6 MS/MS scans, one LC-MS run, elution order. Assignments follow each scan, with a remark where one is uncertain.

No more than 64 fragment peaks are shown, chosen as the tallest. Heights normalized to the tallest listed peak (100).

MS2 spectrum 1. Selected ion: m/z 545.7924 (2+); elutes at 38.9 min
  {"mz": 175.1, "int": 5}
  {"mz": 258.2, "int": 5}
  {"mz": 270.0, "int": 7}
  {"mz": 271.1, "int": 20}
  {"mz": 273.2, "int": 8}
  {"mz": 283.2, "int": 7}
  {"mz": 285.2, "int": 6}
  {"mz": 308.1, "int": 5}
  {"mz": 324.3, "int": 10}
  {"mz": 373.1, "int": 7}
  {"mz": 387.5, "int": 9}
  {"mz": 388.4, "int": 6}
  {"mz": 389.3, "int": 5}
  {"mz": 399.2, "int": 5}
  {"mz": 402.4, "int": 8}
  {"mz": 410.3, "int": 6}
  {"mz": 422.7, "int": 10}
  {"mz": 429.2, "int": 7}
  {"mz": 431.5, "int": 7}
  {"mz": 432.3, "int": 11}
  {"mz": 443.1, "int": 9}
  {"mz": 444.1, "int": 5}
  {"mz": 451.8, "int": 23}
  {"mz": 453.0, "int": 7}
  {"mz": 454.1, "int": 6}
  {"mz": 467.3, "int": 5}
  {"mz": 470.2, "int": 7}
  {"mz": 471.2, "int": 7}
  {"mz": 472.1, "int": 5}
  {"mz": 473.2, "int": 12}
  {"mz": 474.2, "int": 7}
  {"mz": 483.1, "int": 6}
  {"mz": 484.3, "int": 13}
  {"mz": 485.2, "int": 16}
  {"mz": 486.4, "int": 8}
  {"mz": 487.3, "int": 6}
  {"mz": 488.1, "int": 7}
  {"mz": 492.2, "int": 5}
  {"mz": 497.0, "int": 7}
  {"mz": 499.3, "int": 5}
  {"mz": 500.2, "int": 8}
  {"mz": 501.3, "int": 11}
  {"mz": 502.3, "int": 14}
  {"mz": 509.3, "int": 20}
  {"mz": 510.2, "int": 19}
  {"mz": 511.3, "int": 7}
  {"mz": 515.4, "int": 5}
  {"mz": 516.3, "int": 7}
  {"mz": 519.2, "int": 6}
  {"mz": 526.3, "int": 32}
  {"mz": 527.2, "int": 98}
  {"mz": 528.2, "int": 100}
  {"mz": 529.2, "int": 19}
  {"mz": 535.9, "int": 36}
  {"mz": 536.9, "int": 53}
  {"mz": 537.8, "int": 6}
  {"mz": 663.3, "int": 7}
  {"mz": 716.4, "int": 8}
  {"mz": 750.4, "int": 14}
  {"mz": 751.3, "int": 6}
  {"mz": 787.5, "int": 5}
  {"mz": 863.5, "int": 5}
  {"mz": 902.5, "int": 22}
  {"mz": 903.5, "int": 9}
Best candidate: STN(deam)GQTIQLK (tentative)
Observed mass: 1089.570 Da
Assignments:
* 536.9 = precursor-H2O++
* 451.8 = y8++
* 902.5 = y8
* 502.3 = y9++
* 484.3 = y4-NH3
* 501.3 = y4
* 903.5 = y8 isotope
* 787.5 = y7

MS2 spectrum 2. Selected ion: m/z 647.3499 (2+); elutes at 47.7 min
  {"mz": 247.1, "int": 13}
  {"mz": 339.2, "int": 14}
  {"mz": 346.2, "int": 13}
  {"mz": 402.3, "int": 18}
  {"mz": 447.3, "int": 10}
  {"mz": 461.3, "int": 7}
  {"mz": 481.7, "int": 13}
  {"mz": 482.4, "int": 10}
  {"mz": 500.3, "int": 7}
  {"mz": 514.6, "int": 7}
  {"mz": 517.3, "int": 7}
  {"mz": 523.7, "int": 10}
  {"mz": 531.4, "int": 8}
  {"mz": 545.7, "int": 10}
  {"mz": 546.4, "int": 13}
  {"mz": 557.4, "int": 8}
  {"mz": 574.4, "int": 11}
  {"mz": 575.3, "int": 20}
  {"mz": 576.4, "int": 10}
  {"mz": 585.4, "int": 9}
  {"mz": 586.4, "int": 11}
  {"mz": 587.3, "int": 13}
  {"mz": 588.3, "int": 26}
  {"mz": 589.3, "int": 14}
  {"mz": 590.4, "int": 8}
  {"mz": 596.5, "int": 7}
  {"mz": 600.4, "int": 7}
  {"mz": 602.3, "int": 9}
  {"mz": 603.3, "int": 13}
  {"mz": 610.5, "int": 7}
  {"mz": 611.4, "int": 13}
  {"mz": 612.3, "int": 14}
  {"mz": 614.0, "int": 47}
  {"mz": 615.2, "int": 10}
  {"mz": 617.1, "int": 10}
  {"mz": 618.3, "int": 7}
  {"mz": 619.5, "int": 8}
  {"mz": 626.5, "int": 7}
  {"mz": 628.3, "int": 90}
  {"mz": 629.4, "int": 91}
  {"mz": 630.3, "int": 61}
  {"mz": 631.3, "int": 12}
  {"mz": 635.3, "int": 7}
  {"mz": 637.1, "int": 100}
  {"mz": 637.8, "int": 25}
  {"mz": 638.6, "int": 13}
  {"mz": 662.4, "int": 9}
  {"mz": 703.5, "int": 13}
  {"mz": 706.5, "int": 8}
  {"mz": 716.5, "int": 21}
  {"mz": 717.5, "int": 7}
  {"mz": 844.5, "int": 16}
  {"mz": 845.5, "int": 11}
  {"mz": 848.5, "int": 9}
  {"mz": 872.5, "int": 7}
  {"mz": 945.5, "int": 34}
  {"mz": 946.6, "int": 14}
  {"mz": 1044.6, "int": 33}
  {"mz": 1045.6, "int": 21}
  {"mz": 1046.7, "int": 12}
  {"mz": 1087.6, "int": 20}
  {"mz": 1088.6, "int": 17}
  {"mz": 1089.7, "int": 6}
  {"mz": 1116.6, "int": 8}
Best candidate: SLLEMEKRER via the M+3 peak (good)
Monoisotopic mass: 1289.6762 Da
Protein's organism: Homo sapiens
Observed mass: 1292.685 Da (M+3 peak)
Residues the ladder does not order: L2-E4, K7-E9
Assignments:
* 637.1 = precursor-H2O++
* 588.3 = y4
* 703.5 = b6
* 574.4 = b5
* 848.5 = y6
* 602.3 = y9++
* 1116.6 = b9
* 557.4 = b5-NH3

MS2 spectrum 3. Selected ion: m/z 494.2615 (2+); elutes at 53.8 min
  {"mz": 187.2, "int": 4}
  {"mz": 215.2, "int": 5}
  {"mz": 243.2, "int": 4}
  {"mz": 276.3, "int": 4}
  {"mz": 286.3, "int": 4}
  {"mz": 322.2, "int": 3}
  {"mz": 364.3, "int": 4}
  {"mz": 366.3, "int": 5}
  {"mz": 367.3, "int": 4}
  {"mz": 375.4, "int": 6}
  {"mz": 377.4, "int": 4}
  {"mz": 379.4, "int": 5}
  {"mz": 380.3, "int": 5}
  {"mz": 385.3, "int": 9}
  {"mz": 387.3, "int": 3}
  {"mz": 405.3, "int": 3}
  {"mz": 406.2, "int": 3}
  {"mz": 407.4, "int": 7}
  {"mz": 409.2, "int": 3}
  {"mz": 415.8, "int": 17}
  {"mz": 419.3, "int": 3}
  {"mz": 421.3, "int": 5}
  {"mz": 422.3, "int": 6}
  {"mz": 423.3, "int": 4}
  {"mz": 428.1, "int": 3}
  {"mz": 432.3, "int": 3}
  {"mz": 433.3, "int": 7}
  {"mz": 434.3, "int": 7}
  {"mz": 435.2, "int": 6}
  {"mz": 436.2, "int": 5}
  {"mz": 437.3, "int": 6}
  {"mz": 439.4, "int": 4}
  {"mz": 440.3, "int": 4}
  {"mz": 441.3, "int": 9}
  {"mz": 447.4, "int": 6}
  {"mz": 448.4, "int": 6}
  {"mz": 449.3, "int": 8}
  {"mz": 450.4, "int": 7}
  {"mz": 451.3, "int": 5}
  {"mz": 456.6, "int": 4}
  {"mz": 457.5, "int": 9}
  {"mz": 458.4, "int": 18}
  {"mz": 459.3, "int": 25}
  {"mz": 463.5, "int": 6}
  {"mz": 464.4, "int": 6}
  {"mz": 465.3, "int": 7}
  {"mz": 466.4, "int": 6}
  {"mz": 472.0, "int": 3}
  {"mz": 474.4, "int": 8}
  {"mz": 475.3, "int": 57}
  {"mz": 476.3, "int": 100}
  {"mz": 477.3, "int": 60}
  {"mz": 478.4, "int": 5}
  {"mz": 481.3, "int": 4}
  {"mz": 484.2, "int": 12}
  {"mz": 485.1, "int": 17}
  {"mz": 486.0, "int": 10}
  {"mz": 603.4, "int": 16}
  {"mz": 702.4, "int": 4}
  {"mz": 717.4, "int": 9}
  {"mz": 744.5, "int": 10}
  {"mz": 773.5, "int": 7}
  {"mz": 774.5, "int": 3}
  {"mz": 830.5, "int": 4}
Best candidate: not identified
Observed mass: 986.508 Da

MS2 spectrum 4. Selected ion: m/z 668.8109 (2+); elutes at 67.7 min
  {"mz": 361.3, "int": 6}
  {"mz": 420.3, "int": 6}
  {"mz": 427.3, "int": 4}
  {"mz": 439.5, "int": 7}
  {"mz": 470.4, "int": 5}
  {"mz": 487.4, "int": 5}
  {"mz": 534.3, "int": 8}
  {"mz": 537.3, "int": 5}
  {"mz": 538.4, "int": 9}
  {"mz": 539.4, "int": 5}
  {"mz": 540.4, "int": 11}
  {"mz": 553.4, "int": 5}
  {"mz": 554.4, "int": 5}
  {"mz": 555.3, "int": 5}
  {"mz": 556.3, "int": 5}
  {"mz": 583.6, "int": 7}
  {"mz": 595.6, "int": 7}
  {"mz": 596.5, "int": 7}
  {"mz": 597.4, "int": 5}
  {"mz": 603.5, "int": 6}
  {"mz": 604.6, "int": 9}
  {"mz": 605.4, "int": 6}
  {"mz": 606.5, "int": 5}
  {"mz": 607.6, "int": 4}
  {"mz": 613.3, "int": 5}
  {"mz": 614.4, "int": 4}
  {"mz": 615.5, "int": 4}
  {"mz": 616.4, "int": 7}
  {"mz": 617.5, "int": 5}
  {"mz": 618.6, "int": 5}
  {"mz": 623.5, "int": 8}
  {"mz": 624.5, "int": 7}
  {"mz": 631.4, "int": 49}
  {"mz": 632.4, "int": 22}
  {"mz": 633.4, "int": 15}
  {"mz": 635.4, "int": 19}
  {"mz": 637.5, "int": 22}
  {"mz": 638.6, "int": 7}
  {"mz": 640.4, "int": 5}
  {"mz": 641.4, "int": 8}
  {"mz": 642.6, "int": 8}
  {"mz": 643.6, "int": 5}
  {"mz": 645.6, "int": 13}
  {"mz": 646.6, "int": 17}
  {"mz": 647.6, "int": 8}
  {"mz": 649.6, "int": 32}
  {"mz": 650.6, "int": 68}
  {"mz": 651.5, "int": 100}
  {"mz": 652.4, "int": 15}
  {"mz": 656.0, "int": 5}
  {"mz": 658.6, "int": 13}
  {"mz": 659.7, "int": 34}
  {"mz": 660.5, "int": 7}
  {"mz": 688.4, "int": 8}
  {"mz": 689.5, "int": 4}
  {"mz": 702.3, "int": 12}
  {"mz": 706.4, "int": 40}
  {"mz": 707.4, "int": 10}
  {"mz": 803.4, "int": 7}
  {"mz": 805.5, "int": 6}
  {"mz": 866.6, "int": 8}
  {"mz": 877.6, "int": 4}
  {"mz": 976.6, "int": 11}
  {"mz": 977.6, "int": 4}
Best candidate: (fo)-QGFGNVATNTDGK (good)
Monoisotopic mass: 1335.6055 Da
Error: +1.3 ppm
Protein's organism: Homo sapiens
Observed mass: 1335.607 Da
Residues the ladder does not order: Q1-F3, G4-N5, T10-K13
Assignments:
* 631.4 = b6
* 706.4 = y7
* 659.7 = precursor-H2O++
* 632.4 = b6 isotope
* 635.4 = y6
* 702.3 = b7
* 976.6 = y10
* 707.4 = y7 isotope
* 534.3 = y5
* 688.4 = y7-H2O
* 803.4 = b8
* 420.3 = y4
* 805.5 = y8
* 361.3 = b3
* 613.3 = b6-H2O
* 977.6 = y10 isotope

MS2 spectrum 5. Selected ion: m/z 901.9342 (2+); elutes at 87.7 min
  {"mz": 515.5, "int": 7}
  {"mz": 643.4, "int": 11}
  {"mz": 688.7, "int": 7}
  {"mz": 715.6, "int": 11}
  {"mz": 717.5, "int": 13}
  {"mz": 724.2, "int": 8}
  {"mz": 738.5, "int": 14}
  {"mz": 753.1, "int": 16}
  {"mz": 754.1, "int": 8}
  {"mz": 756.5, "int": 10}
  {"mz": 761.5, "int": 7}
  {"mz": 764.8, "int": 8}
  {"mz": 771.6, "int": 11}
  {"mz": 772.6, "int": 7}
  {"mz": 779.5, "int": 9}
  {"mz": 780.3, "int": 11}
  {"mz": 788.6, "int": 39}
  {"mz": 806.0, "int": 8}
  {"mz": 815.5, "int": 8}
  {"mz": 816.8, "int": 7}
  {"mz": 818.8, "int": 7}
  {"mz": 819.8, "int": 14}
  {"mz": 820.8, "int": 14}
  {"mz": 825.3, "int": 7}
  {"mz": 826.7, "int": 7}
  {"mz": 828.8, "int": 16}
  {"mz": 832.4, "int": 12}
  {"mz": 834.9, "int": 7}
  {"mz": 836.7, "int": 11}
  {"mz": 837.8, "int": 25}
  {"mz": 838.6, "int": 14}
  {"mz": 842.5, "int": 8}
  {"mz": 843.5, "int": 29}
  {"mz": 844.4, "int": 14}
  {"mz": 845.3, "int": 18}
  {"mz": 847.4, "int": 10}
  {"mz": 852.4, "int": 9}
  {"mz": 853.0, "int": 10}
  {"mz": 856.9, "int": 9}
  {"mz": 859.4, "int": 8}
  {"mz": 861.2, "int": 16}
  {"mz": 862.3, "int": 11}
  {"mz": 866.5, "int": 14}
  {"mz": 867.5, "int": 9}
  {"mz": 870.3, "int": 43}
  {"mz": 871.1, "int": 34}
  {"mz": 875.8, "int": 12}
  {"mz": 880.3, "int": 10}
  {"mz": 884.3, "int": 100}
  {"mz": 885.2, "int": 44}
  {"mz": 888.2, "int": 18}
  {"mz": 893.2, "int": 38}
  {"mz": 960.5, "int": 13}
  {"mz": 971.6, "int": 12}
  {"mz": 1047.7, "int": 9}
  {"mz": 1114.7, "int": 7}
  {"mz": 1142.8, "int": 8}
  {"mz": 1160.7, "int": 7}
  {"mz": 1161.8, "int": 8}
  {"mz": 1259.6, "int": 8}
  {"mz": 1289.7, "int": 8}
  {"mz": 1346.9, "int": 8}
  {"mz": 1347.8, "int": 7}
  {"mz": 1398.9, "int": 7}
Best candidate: QAEM(ox)EGAVQSIQGE(-h2o)LSK (speculative); alternatively QAEM(ox)EGAVQSIQGELS(-h2o)K (speculative)
Localization is not certain.
Observed mass: 1801.854 Da
Assignments for the first candidate:
* 893.2 = precursor-H2O++
* 843.5 = y8
* 844.4 = y8 isotope
* 960.5 = b9
* 971.6 = y9
* 832.4 = b8
* 643.4 = y6
* 756.5 = y7
* 1047.7 = b10
* 515.5 = y5
* 1160.7 = b11
* 825.3 = y8-H2O
* 826.7 = y8-NH3

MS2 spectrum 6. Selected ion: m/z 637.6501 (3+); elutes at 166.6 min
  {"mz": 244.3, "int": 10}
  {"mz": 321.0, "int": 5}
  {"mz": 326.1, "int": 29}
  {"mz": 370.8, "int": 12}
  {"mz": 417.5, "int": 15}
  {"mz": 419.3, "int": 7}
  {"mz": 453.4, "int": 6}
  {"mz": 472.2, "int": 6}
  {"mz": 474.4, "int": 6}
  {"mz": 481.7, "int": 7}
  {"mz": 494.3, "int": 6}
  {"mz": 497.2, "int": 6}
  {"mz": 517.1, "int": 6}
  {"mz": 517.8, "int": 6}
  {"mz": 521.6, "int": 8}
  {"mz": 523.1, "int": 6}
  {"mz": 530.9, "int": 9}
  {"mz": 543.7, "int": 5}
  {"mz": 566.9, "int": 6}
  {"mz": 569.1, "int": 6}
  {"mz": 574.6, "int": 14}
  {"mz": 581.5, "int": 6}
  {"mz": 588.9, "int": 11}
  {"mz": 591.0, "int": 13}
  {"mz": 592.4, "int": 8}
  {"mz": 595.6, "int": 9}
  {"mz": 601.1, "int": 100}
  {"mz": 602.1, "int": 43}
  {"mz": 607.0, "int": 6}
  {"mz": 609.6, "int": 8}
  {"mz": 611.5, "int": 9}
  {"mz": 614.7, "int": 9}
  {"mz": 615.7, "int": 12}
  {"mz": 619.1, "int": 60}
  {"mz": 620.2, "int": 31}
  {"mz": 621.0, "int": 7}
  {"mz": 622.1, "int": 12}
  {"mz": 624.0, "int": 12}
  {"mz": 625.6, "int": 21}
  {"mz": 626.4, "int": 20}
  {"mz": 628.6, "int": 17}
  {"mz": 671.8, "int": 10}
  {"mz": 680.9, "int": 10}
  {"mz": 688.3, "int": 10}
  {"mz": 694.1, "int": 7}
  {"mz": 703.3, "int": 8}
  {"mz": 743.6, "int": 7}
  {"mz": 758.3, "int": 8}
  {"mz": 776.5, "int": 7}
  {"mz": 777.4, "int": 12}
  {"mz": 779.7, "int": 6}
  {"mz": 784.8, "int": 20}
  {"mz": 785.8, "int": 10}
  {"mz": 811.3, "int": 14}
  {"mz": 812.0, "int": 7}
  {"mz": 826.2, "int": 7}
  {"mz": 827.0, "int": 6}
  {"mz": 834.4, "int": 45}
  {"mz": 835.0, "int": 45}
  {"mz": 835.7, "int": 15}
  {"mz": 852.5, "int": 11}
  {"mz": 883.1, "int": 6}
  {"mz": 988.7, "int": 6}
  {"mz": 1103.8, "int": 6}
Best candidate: no confident match
Observed mass: 1909.928 Da

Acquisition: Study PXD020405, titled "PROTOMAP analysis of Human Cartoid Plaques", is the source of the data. Organism of origin: Homo sapiens. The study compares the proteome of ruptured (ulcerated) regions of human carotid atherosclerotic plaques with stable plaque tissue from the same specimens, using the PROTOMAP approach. Conditions of this sample: material: carotid atherosclerotic plaque tissue; clinical group: carotid atherosclerosis; method: SDS-PAGE in-gel tryptic digest, label-free LC-MS/MS; fraction: gel band 10. Digested with trypsin. Fragment ions were generated by CID. Fragment tolerance: 0.5 m/z.